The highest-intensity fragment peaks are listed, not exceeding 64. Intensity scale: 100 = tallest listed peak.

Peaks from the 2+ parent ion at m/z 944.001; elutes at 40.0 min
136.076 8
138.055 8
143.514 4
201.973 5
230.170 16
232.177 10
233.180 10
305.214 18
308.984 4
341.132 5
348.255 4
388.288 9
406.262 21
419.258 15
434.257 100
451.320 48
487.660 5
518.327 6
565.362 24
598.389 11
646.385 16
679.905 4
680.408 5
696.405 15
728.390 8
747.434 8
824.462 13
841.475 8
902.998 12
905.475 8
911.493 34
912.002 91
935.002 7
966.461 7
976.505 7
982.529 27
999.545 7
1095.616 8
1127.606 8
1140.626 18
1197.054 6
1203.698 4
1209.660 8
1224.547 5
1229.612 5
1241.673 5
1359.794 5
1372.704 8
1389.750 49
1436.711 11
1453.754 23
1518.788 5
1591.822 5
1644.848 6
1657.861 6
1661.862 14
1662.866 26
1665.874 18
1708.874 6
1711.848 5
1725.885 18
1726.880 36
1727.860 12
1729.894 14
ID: [+304.2071]-EPM[+15.9949]NLASQMNK[+304.2071] (confidence 95%)
Formula: C67[13C]14H137N17[15N]4O25S2; Calculated monoisotopic mass: 1885.9887 Da; Share of listed intensity explained: 56%; Bonds covered: 9 of 10; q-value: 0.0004; From protein: Protein SCAI (Scai, Q8C8N2); Residues: 307-317; Organism: Mus musculus
Peak assignments:
136.076 8 n/a
138.055 8 n/a
143.514 4 n/a
201.973 5 n/a
230.170 16 n/a
232.177 10 n/a
233.180 10 n/a
305.214 18 cleaved tag
308.984 4 n/a
341.132 5 n/a
348.255 4 n/a
388.288 9 n/a
406.262 21 a_1
419.258 15 n/a
434.257 100 b_1
451.320 48 y_1
487.660 5 n/a
518.327 6 n/a
565.362 24 y_2
598.389 11 n/a
646.385 16 n/a
679.905 4 n/a
680.408 5 n/a
696.405 15 y_3
728.390 8 b_4-CH4SO
747.434 8 n/a
824.462 13 y_4
841.475 8 b_5-CH4SO
902.998 12 n/a
905.475 8 b_5
911.493 34 y_5
912.002 91 p-CH4SO²⁺
935.002 7 p-H2O²⁺
966.461 7 n/a
976.505 7 b_6
982.529 27 y_6
999.545 7 b_7-CH4SO
1095.616 8 y_7
1127.606 8 b_8-CH4SO
1140.626 18 n/a
1197.054 6 n/a
1203.698 4 n/a
1209.660 8 y_8
1224.547 5 n/a
1229.612 5 n/a
1241.673 5 n/a
1359.794 5 n/a
1372.704 8 n/a
1389.750 49 y_10-CH4SO
1436.711 11 n/a
1453.754 23 y_10
1518.788 5 n/a
1591.822 5 n/a
1644.848 6 n/a
1657.861 6 n/a
1661.862 14 n/a
1662.866 26 n/a
1665.874 18 n/a
1708.874 6 n/a
1711.848 5 n/a
1725.885 18 n/a
1726.880 36 n/a
1727.860 12 n/a
1729.894 14 n/a

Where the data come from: The sample derives from Mus musculus. Proximity biotinylation with an Arl13b-TurboID knock-in mouse was used to map the proteome of primary cilia in brain and compare it with kidney cilia. Streptavidin-enriched biotinylated proteins from TurboID and control tissues were quantified by multiplexed TMTpro proteomics after high-pH fractionation. Conditions of this sample: extract: streptavidin-enriched biotinylated proteins; fraction: fraction 6. Enzyme: trypsin. The spectra were recorded with HCD fragmentation.